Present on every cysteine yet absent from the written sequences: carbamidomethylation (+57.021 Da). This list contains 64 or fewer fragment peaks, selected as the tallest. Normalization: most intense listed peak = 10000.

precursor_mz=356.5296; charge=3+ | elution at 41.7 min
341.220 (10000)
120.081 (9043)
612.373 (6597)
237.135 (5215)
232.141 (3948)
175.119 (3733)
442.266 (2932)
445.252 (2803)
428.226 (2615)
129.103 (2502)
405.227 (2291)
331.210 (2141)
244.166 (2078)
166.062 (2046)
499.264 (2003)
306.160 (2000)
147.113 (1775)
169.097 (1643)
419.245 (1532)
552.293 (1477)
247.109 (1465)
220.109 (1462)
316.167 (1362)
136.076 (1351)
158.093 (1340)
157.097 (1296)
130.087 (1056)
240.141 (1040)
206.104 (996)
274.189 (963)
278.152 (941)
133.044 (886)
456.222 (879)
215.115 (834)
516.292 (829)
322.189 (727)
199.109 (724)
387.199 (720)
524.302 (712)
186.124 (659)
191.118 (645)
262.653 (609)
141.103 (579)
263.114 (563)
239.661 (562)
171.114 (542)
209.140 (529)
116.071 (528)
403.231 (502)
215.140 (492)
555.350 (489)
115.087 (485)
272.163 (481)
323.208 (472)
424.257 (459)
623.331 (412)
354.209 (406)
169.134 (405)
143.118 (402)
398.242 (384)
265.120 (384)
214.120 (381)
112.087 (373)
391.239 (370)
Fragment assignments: y1 +R (175.119), y2 +G (232.141), y3 +V (331.210), y4 +N (445.252), y5 +A (516.292), b2 +VH (237.135), b4 +PA (405.227), b5 +F (552.293), b6 +A (623.331), y1-NH3 (158.093), y2-NH3 (215.115), y4-NH3 (428.226), y5-NH3 (499.264), a2 (209.140), a5 (524.302), int PAF (316.167), imm R-NH3 (112.087), imm F (120.081)
Match: VHPAFANVGR
Match confidence: confident
Modifications: none
Elemental formula: C48H74N16O12
Intensity explained: 42%
Bonds covered: 7 of 9
Protein: Gelsolin-like domain-containing protein (A0A8R2HNI6)
Protein's organism: Bombyx mori
Precursor neutral mass: 1066.567 Da

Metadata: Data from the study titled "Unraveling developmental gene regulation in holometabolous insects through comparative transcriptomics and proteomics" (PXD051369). This one is from Bombyx mori. Conditions of this sample: material: whole animal; time: pupa, day 3 post-pupation; stage: pupa. enzyme=trypsin. Peptides were fragmented with HCD and the spectra were recorded on Orbitrap Exploris 480.